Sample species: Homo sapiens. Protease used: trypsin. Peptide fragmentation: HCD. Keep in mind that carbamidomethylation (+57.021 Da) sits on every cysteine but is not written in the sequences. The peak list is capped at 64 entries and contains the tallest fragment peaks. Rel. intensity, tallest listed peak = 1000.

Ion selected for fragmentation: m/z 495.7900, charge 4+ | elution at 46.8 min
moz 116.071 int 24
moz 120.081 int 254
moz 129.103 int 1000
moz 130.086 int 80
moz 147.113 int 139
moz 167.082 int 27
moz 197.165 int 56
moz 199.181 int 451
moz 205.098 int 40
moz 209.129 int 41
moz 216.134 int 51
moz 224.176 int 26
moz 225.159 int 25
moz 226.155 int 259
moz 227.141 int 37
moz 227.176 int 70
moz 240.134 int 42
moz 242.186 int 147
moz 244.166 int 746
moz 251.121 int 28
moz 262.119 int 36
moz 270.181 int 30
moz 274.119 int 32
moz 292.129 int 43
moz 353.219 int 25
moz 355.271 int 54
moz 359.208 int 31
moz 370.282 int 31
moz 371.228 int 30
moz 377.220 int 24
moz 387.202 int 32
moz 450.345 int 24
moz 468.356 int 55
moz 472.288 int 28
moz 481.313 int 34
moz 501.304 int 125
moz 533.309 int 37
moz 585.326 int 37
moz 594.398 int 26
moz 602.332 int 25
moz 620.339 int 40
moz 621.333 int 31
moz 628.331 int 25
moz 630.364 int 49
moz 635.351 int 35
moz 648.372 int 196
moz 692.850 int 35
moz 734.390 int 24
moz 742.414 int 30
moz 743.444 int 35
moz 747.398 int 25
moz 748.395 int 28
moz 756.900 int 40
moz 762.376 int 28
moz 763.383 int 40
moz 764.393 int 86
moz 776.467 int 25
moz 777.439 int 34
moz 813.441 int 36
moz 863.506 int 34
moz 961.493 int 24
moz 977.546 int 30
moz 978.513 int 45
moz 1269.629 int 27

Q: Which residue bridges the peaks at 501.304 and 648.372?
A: Gap 147.068: phenylalanine (F), residue mass 147.068.

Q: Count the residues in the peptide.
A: 17 residues in total.

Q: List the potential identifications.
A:
- LLKLKEMFNSKFGSIPK - 0.99

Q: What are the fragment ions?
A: F immonium = 120.081; y1-H2O = 129.103; y1-NH3 = 130.086; y1 = 147.113; a2 = 199.181; int FG = 205.098; int SK = 216.134; y2-H2O = 226.155; y2-NH3 = 227.141; b2 = 227.176; int LK = 242.186; y2 = 244.166; int FN = 262.119; int FGS-H2O = 274.119; int FGS = 292.129; int LKE-H2O = 353.219; b3 = 355.271; int KLK = 370.282; int LKE = 371.228; b4-H2O = 450.345; b4 = 468.356; y5 = 501.304; y15³⁺ = 585.326; y11²⁺ = 628.331; y6-H2O = 630.364; y6 = 648.372; y12²⁺ = 692.850; y13²⁺ = 756.900; y7 = 776.467; y14²⁺ = 813.441; y8 = 863.506; y9 = 977.546

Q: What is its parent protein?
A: N-acetylgalactosamine kinase (GALK2, Q01415), residues 19 to 35.

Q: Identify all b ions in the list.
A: b2, b3 and b4.